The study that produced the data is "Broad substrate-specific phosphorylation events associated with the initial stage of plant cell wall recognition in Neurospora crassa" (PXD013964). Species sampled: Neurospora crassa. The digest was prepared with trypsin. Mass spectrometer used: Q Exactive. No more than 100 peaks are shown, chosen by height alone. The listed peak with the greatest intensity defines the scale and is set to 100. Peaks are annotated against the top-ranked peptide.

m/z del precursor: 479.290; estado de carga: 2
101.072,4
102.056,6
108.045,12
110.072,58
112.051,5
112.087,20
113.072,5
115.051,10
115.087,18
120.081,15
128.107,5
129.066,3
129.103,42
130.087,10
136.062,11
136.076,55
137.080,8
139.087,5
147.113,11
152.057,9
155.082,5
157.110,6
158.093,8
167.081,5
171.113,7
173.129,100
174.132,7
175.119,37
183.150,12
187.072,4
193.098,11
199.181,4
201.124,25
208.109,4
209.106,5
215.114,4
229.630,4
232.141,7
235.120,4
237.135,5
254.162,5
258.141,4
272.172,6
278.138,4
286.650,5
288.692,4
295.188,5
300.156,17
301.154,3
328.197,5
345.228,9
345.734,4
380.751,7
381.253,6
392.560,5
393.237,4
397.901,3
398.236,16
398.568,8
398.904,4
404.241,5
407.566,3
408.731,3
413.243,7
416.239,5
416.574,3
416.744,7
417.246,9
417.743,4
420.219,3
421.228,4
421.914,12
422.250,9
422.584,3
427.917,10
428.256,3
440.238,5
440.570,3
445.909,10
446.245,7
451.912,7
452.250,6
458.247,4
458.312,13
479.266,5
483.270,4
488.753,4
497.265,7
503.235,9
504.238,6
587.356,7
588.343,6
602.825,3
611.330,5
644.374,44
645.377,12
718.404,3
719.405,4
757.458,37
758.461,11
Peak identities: y1 +R = 175.119, y2 +G = 232.141, y3 +L = 345.228, y4 +L = 458.312, y5 +E = 587.356, y6 +G = 644.374, y7 +I = 757.458, b2 +SI = 201.124, y1-H2O = 157.110, y1-NH3 = 158.093, y2-NH3 = 215.114, y3-NH3 = 328.197, a2 = 173.129, int(IGE) = 300.156, int(IIGE) = 413.243, imm. E = 102.056, imm. R-NH3 = 112.087, a2 iso1 = 174.132, y6 iso1 = 645.377, y7 iso1 = 758.461
Best candidate: SIIGELLGR [very high, 99%]
PTMs: none
Calculated monoisotopic mass: 956.5655 Da
Explained intensity: 38%
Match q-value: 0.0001
Organism: Neurospora crassa
Precursor neutral mass: 956.565 Da
Residues the ladder does not order: S1-I2